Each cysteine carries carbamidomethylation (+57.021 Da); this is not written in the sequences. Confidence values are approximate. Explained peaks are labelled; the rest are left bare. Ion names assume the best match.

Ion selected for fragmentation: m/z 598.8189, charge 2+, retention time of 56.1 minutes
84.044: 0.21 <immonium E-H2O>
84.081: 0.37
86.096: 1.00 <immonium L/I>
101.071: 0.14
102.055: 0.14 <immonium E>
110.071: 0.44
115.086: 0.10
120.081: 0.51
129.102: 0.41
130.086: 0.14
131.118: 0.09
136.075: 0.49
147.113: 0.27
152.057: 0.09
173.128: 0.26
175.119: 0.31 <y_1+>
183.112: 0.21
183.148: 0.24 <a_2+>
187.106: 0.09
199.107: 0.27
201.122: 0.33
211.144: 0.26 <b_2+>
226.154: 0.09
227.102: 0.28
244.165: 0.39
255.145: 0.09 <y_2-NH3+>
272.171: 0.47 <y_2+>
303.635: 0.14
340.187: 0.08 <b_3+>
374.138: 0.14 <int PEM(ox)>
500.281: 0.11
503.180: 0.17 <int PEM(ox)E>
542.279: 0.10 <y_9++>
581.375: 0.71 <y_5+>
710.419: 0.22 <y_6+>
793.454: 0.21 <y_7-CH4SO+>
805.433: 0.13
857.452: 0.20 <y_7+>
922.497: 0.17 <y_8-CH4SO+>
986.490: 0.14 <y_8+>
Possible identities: {"LPEM(ox)EPLVPR": "99%"}
Elemental formula: C53H89N13O16S
Monoisotopic mass: 1195.6271 Da
Cleavages seen: 7 of 9
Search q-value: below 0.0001
Protein match: Pericentriolar material 1 protein (PCM1, Q15154)
Measured neutral mass: 1195.623 Da

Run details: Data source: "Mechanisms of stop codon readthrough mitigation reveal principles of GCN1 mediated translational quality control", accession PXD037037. The study's record names Caenorhabditis elegans and Homo sapiens. Worm lysates were used for GFP-Trap or UV-crosslinked biotinylated-probe mRNA pull-down. Bound proteins were digested on-bead with the iST kit (trypsin) and measured label-free on a Q Exactive HF. The protease used was trypsin. Fragmentation by HCD; spectra measured on Q Exactive HF.